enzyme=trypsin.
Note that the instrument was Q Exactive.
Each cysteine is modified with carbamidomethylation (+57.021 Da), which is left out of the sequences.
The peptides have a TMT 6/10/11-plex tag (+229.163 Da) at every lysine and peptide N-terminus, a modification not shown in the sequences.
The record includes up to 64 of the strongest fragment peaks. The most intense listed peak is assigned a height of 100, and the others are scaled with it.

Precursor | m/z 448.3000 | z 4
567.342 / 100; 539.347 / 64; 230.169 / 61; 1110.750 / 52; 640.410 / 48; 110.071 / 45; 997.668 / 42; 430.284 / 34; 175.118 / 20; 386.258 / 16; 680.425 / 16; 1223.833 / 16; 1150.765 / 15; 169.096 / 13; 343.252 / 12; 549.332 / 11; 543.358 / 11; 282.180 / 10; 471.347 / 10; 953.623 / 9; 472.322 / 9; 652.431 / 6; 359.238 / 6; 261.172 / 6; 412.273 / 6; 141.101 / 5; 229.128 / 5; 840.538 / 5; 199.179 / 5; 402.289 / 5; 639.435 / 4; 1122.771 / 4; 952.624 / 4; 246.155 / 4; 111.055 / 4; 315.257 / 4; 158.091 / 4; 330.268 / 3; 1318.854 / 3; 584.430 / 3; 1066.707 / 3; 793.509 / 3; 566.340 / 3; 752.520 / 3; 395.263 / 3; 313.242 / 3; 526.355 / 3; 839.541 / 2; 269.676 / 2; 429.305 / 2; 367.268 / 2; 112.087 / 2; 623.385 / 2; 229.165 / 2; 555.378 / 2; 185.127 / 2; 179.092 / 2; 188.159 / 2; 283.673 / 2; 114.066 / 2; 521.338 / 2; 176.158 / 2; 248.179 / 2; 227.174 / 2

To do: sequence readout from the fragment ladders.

Neutral precursor mass: 1789.171 Da, from m/z 448.3000 at charge 4+.

We read the y series from the C-terminus, starting from water plus a proton (19.018):
y1 175.118: +156.100 = R
y2 246.155: +71.037 = A
y3 359.238: +113.083 = L/I
y4 472.322: +113.084 = L/I
y5 543.358: +71.036 = A
y6 640.410: +97.052 = P
y7 997.668: +357.258 = K(+229.16)
y8 1110.750: +113.082 = L/I
y9 1223.833: +113.083 = L/I
Difference between MH+ and the last y ion: 566.35 = a gap (residues unknown)

Here is the b series, read from the N-terminus and starting from a proton (1.007):
b1 343.252: +342.245 = L/I with the terminal +229.16
b2 430.284: +87.032 = S
b3 567.342: +137.058 = H
b4 680.425: +113.083 = L/I
b5 793.509: +113.084 = L/I
b6 1150.765: +357.256 = K(+229.16)
b8 1318.854: +168.089 = a gap that could be A + P

Matched to LSHILKPAIIAR, 1789.171 Da calc. The mass differences alone cannot distinguish L from I.

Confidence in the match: 0.99
Labelled peaks: y1 (175.118); y2 (246.155); y3 (359.238); y4 (472.322); y5 (543.358); y6 (640.410); y7 (997.668); y8 (1110.750); y9 (1223.833); b1 (343.252); b2 (430.284); b3 (567.342); b4 (680.425); b5 (793.509); b6 (1150.765); b8 (1318.854); y1-NH3 (158.091); y2-NH3 (229.128); y6-NH3 (623.385); b2-H2O (412.273); b3-H2O (549.332); a1 (315.257); a2 (402.289); a3 (539.347); a4 (652.431); a6 (1122.771); int. PA-CO (141.101); int. PA (169.096); int. AI (185.127); int. IL-CO (199.179); int. IL (227.174); int. PAI (282.180); int. PAII (395.263); int. LK (471.347); int. KPA (526.355); int. ILK (584.430); int. LKPA (639.435); Imm-H (110.071); Imm-R-NH3 (112.087); tag ion (230.169)